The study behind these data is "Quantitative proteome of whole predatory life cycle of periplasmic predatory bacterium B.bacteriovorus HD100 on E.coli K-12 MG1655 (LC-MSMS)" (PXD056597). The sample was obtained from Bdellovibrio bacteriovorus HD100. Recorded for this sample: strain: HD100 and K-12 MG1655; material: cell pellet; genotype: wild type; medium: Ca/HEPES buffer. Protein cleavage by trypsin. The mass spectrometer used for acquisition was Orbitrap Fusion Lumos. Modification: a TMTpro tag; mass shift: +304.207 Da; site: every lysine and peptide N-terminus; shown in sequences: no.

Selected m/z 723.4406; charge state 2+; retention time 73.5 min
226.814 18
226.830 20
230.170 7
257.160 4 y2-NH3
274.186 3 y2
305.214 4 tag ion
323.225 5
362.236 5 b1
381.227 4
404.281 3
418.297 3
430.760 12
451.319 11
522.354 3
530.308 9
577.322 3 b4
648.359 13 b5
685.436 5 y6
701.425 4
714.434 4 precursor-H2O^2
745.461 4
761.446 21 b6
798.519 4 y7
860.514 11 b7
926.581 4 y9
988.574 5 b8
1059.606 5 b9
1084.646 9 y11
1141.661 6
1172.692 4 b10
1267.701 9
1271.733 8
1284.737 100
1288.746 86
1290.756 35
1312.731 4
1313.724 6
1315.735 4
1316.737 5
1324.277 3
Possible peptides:
1. GGTGALVQALVR (confident, 99%)
Modifications: only the fixed ones; Molecular formula: C57[13C]7H113N17[15N]2O18; Organism: Bdellovibrio bacteriovorus; Precursor neutral mass: 1444.867 Da; Order not fixed by the main ion series: G2-T3, V11-R12